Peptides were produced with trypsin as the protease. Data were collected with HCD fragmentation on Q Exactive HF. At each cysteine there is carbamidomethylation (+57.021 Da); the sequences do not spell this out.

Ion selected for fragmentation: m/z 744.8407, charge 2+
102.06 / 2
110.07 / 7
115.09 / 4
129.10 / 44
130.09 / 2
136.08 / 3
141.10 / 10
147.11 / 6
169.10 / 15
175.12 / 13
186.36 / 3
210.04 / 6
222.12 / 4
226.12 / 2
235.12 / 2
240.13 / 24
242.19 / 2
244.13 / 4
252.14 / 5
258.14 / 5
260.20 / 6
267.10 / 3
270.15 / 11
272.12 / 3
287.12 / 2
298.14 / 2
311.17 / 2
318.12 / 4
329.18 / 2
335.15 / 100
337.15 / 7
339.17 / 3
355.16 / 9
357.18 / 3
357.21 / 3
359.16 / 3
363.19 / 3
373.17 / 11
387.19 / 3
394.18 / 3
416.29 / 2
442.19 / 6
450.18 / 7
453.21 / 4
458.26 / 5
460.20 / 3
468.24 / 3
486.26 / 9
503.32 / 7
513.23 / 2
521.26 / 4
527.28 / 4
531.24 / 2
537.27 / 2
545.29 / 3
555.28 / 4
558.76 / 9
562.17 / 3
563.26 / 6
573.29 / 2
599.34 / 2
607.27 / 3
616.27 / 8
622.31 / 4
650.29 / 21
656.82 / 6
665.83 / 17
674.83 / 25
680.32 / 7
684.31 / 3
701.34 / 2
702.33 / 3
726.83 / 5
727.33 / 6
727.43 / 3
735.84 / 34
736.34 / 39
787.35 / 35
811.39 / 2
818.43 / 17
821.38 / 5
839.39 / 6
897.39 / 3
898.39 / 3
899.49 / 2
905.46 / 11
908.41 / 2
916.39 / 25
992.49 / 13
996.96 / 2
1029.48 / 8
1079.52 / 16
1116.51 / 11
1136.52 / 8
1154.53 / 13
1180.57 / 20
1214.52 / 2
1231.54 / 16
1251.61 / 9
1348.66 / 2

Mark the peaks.
175.12 y1+ | 335.15 y2+ | 450.18 y3+ | 563.26 y4+ | 650.29 y5+ | 787.35 y6+ | 394.18 y6++ | 916.39 y7+ | 1029.48 y8+ | 1116.51 y9+ | 558.76 y9++ | 1231.54 y10+ | 616.27 y10++ | 680.32 y11++ | 258.14 b2+ | 373.17 b3+ | 460.20 b4+ | 573.29 b5+ | 702.33 b6+ | 839.39 b7+ | 1154.53 b10+ | 318.12 y2-NH3+ | 898.39 y7-H2O+ | 607.27 y10-H2O++ | 240.13 b2-H2O+ | 355.16 b3-H2O+ | 442.19 b4-H2O+ | 555.28 b5-H2O+ | 684.31 b6-H2O+ | 821.38 b7-H2O+ | 908.41 b8-H2O+ | 1136.52 b10-H2O+ | 102.06 a1+ | 545.29 a5+ | 811.39 a7+ | 735.84 prec-H2O++ | 244.13 int(KD) | 453.21 int(HSLD) | 110.07 imm H | 736.34 prec-H2O++ iso1

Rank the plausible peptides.
EKDSLEHSLDCR - high

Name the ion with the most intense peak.
m/z: 335.15 | Ion: y2+ | Description: the last 2 residues (CR), charge 1+